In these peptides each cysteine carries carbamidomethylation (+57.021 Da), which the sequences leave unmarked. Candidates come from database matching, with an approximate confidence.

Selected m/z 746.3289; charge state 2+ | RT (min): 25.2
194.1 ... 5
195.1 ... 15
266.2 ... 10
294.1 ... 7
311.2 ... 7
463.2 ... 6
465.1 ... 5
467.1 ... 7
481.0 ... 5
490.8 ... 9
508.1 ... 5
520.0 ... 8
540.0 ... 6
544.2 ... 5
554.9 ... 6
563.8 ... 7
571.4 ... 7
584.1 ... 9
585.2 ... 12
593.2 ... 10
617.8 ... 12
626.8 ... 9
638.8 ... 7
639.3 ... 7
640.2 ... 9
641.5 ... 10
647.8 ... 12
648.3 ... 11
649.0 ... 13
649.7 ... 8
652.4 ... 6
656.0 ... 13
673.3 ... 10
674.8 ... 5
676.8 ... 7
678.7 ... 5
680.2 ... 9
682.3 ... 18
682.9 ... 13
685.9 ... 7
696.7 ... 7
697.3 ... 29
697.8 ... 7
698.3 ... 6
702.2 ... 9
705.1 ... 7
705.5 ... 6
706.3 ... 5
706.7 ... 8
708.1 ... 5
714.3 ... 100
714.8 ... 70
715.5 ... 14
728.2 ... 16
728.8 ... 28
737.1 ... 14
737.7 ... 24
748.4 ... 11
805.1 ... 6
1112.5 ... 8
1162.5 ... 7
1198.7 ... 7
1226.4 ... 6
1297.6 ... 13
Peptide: GHAGGSHSNQHQM(+15.99)K
Est. probability: 99%
Modified residues: oxidation on M13 | Molecular formula: C58H90N24O21S | Monoisotopic mass: 1490.6433 Da | Precursor error: -0.0 ppm | Explained intensity: 15% | Precursor neutral mass: 1490.643 Da
Marked peaks:
194.1 ... 5 "n/a"
195.1 ... 15 "b(2)"
266.2 ... 10 "b(3)"
294.1 ... 7 "y(2)"
311.2 ... 7 "n/a"
463.2 ... 6 "n/a"
465.1 ... 5 "n/a"
467.1 ... 7 "n/a"
481.0 ... 5 "n/a"
490.8 ... 9 "n/a"
508.1 ... 5 "n/a"
520.0 ... 8 "n/a"
540.0 ... 6 "n/a"
544.2 ... 5 "n/a"
554.9 ... 6 "n/a"
563.8 ... 7 "n/a"
571.4 ... 7 "n/a"
584.1 ... 9 "n/a"
585.2 ... 12 "y(10)^2"
593.2 ... 10 "n/a"
617.8 ... 12 "n/a"
626.8 ... 9 "n/a"
638.8 ... 7 "n/a"
639.3 ... 7 "n/a"
640.2 ... 9 "n/a"
641.5 ... 10 "n/a"
647.8 ... 12 "n/a"
648.3 ... 11 "n/a"
649.0 ... 13 "n/a"
649.7 ... 8 "n/a"
652.4 ... 6 "n/a"
656.0 ... 13 "n/a"
673.3 ... 10 "b(8)-18 or b(13)^2"
674.8 ... 5 "n/a"
676.8 ... 7 "n/a"
678.7 ... 5 "n/a"
680.2 ... 9 "n/a"
682.3 ... 18 "n/a"
682.9 ... 13 "n/a"
685.9 ... 7 "n/a"
696.7 ... 7 "n/a"
697.3 ... 29 "n/a"
697.8 ... 7 "n/a"
698.3 ... 6 "n/a"
702.2 ... 9 "n/a"
705.1 ... 7 "n/a"
705.5 ... 6 "n/a"
706.3 ... 5 "n/a"
706.7 ... 8 "n/a"
708.1 ... 5 "n/a"
714.3 ... 100 "n/a"
714.8 ... 70 "n/a"
715.5 ... 14 "n/a"
728.2 ... 16 "n/a"
728.8 ... 28 "n/a"
737.1 ... 14 "n/a"
737.7 ... 24 "prec-18^2"
748.4 ... 11 "n/a"
805.1 ... 6 "n/a"
1112.5 ... 8 "y(9)"
1162.5 ... 7 "n/a"
1198.7 ... 7 "b(12)"
1226.4 ... 6 "y(11)"
1297.6 ... 13 "y(12)"

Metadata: Taxon: Mus musculus. The study examines how the piRNA pathway directs DNA methylation of young transposons in the male mouse germline, identifying C19ORF84 as a partner of SPOCD1 that links it to the de novo methylation machinery. Immunoprecipitation-mass spectrometry of tagged germline proteins was used to define interactors; this run is an HA-tagged DNMT3L pull-down. enzyme=trypsin. Instrument: Orbitrap Fusion Lumos, HCD. Expect fragment mass errors of up to 0.5 m/z.